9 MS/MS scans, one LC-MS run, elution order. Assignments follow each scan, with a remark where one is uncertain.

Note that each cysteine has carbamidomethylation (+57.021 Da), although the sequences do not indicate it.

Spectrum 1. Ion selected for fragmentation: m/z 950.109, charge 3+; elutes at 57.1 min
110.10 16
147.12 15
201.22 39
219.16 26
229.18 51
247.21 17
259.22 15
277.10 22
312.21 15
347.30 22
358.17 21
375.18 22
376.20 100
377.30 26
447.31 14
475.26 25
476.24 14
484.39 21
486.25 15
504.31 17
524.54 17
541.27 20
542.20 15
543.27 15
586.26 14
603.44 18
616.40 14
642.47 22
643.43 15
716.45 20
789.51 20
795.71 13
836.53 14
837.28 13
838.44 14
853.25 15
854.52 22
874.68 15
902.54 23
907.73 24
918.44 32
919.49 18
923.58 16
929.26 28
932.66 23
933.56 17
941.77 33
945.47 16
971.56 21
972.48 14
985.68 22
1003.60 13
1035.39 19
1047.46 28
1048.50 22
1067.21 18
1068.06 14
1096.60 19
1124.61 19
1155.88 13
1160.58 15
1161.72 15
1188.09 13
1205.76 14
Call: VEM(+15.99)VQIVRPEDSM(+31.99)AALEEMTGHAEK
How sure: likely
Close rivals: VEM(+15.99)VQIVRPEDSMAALEEM(+31.99)TGHAEK [long shot]
Annotated peaks (best match):
y(1)	147.12
y(3)	347.30
y(4)	484.39
y(5)	541.27
y(6)	642.47
y(8)	902.54
y(19)^2	1067.21
b(2)	229.18
b(3)	376.20
b(4)	475.26
b(5)	603.44
b(6)	716.45
b(8)	971.56
b(15)^2	853.25
y(2)-NH3	259.22
b(3)-H2O	358.17
a(2)	201.22
a(4)	447.31
Imm-H	110.10
b(3) isotope	377.30
b(8) isotope	972.48

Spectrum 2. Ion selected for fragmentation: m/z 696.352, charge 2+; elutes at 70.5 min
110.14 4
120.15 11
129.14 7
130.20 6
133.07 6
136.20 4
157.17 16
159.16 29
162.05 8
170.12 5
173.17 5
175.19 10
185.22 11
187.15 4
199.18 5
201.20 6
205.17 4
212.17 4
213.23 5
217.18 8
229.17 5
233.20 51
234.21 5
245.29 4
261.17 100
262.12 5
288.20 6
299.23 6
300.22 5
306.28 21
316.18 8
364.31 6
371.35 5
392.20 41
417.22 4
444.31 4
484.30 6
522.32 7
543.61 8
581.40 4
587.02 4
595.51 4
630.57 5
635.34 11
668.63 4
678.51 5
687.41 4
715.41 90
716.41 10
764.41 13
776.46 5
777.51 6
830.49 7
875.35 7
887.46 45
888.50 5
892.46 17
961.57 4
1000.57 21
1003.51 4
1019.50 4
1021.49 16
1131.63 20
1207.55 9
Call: (+26.02)-YAMIGDPTGALTR
How sure: very likely
Close rivals: none found
Annotated peaks:
y(1)	175.19
y(7)	715.41
y(8)	830.49
y(9)	887.46
y(9)^2	444.31
y(10)	1000.57
y(11)	1131.63
b(2)	261.17
b(3)	392.20
b(8)	875.35
b(10)	1003.51
y(1)-H2O	157.17
y(3)-H2O	371.35
a(1)	162.05
a(2)	233.20
a(3)	364.31
precursor-H2O^2	687.41
Imm-Y	136.20
y(7) isotope	716.41
y(9) isotope	888.50

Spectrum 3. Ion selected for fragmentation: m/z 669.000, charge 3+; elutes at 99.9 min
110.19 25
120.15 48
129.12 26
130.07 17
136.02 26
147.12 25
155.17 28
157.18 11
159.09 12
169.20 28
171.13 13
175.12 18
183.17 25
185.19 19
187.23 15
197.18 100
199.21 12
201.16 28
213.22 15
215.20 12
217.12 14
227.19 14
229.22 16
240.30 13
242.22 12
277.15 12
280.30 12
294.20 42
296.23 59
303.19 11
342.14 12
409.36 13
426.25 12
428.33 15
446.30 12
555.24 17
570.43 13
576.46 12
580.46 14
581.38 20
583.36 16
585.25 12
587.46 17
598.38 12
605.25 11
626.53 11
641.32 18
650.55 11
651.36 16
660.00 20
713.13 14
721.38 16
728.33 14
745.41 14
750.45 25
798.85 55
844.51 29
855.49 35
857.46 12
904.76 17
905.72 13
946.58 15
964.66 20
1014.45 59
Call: (+26.02)-LGVLGDWSHPYLTMDFK
How sure: very likely
Close rivals: none found
Annotated peaks:
y(1)	147.12
y(2)	294.20
y(5)	641.32
y(8)	1014.45
y(9)^2	576.46
y(11)^2	713.13
y(14)^2	855.49
b(2)	197.18
b(3)	296.23
b(6)	581.38
b(11)^2	626.53
y(1)-H2O	129.12
y(2)-NH3	277.15
a(2)	169.20
b(4) or y(3)	409.36
y(13)^2 or b(14)^2	798.85
Imm-H	110.19
Imm-F	120.15
Imm-Y	136.02
Imm-W	159.09

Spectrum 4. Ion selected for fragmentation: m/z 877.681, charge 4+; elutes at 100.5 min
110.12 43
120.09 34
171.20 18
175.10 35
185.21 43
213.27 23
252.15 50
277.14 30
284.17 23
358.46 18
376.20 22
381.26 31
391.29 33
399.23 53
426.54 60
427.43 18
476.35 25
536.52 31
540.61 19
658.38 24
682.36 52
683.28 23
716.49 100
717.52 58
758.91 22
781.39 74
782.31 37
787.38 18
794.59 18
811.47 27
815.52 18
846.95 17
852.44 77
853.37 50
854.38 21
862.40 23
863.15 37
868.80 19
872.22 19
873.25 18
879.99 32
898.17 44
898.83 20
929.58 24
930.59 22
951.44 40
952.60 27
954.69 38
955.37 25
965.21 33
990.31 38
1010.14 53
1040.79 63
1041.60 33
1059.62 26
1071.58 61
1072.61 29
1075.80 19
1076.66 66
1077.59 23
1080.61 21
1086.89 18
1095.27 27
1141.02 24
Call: HNFPDAVAVEM(+15.99)EATAIAHVCHNFNVPFVVVR isolated at M+1
How sure: toss-up
Close rivals: HNFPDAVAVEM(+15.99)EATAIAHVCHNFN(+0.98)VPFVVVR [long shot]; HNFPDAVAVEM(+15.99)EATAIAHVCHN(+0.98)FNVPFVVVR [long shot]
Annotated peaks (best match):
y(1)	175.10
y(6)	716.49
y(7)	815.52
y(8)	929.58
y(9)	1076.66
y(14)^2	862.40
y(15)^2	898.17
y(16)^2	954.69
y(17)^2	990.31
y(18)^2	1040.79
y(20)^2	1141.02
b(2)	252.15
b(3)	399.23
b(6)	682.36
b(7)	781.39
b(7)^2	391.29
b(8)	852.44
b(9)	951.44
b(9)^2	476.35
b(10)	1080.61
y(9)-NH3	1059.62
Imm-H	110.12
Imm-F	120.09
b(6) isotope	683.28
y(6) isotope	717.52
b(7) isotope	782.31
b(8) isotope	853.37
b(9) isotope	952.60
y(9) isotope	1077.59

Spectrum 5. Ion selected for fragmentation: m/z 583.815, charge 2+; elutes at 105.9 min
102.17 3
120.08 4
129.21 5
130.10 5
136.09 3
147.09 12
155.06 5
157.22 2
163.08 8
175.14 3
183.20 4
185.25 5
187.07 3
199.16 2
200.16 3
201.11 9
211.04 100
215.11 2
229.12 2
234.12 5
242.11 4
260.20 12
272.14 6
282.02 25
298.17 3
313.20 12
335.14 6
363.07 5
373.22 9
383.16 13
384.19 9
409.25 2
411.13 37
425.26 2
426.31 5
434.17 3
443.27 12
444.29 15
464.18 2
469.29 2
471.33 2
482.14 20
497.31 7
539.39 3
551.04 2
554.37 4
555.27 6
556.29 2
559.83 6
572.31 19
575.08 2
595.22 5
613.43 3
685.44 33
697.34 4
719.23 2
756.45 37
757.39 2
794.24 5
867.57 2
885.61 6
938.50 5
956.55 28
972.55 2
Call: no confident match

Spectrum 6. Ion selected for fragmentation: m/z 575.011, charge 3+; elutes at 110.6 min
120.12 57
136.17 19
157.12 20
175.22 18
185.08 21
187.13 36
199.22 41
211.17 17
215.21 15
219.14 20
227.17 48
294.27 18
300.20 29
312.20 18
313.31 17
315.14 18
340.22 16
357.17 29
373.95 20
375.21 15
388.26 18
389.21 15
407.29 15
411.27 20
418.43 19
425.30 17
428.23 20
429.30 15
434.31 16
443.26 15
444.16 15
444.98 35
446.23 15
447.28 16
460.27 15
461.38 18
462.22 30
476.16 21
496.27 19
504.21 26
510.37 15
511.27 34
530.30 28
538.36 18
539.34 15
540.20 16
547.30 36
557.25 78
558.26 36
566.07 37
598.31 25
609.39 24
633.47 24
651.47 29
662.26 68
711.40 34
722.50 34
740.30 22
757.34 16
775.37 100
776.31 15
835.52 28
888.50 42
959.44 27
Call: ILLPLTLAILDGM(+15.99)S(-18.01)VR
How sure: likely
Close rivals: none found
Annotated peaks:
y(1)	175.22
y(5)	547.30
y(6)	662.26
y(7)	775.37
y(7)^2	388.26
y(8)	888.50
y(8)^2	444.98
y(9)	959.44
b(2)	227.17
b(3)	340.22
b(6)	651.47
b(8)	835.52
b(8)^2	418.43
y(1)-H2O	157.12
y(7)-H2O	757.34
b(6)-H2O	633.47
a(2)	199.22
a(3)	312.20
y(7) isotope	776.31

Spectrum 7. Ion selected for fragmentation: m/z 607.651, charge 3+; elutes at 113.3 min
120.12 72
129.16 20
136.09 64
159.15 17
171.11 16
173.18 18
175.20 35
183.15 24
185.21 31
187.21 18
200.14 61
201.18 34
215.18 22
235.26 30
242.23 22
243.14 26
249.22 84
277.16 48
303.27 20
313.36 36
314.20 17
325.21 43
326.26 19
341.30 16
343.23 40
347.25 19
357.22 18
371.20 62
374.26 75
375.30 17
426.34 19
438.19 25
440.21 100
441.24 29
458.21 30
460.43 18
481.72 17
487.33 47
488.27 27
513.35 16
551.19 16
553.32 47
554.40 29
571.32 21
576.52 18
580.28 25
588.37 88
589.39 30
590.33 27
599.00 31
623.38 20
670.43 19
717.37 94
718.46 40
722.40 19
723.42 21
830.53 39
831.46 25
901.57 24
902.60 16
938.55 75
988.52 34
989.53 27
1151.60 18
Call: ST(-18.01)AESIVYSALETLAQR
How sure: long shot
Close rivals: S(-18.01)TAESIVYSALETLAQR [long shot]; STAES(-18.01)IVYSALETLAQR [long shot]; STAE(-18.01)SIVYSALETLAQR [long shot]
Annotated peaks (best match):
y(1)	175.20
y(2)	303.27
y(3)	374.26
y(4)	487.33
y(5)	588.37
y(6)	717.37
y(7)	830.53
y(8)	901.57
y(9)	988.52
y(10)	1151.60
y(10)^2	576.52
b(2)	171.11
b(3)	242.23
b(4)	371.20
b(5)	458.21
b(6)	571.32
b(7)	670.43
y(3)-NH3	357.22
b(5)-H2O	440.21
Imm-Y	136.09
y(3) isotope	375.30
b(5)-H2O isotope	441.24
y(5) isotope	589.39
y(6) isotope	718.46
y(7) isotope	831.46
y(8) isotope	902.60
y(9) isotope	989.53

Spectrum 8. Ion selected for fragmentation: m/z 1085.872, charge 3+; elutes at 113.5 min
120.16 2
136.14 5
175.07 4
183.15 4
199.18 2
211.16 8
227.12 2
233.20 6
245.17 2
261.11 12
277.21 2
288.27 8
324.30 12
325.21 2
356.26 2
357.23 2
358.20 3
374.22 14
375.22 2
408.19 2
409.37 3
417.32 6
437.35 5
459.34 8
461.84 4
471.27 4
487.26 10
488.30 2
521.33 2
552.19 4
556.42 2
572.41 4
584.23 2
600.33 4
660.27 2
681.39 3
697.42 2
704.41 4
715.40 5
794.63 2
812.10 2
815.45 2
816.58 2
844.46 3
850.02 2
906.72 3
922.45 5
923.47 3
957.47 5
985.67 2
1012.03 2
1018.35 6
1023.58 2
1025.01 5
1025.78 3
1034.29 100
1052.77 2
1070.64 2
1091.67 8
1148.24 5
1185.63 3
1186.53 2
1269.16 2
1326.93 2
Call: DEGDSVHAGTVVQDGSVLFRASAVGSHTTLSR
How sure: very likely
Close rivals: none found
Annotated peaks:
y(1)	175.07
b(12)^2	584.23

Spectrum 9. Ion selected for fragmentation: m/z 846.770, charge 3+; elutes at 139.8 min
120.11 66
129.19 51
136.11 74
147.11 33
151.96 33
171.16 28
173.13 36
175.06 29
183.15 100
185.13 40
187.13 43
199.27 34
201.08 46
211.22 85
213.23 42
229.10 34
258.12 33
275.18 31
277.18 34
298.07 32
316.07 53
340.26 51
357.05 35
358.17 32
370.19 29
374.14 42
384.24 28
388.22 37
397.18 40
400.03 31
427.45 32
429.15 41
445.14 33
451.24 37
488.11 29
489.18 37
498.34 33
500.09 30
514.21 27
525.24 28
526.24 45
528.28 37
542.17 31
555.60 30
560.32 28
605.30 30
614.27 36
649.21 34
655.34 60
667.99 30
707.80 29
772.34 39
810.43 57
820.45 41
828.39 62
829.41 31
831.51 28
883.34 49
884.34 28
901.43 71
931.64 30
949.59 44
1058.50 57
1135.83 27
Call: (+26.02)-LAEGEEYTVGQSISVELFADVKK
How sure: very likely
Close rivals: none found
Annotated peaks:
y(1)	147.11
y(2)	275.18
y(4)	489.18
y(5)	560.32
y(7)	820.45
y(8)	949.59
y(10)	1135.83
y(15)^2	810.43
b(2)	211.22
b(3)	340.26
b(4)	397.18
b(5)	526.24
b(6)	655.34
y(8)-H2O	931.64
b(8)-H2O	901.43
a(2)	183.15
Imm-F	120.11
Imm-Y	136.11

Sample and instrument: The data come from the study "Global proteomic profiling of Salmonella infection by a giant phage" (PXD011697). The sample: organism: Salmonella enterica serovar Typhimurium; material: cells; medium: M9CA medium with glucose. Digested with trypsin. MS/MS acquired on Orbitrap Fusion Lumos. Fragment m/z values are accurate only to about 0.5.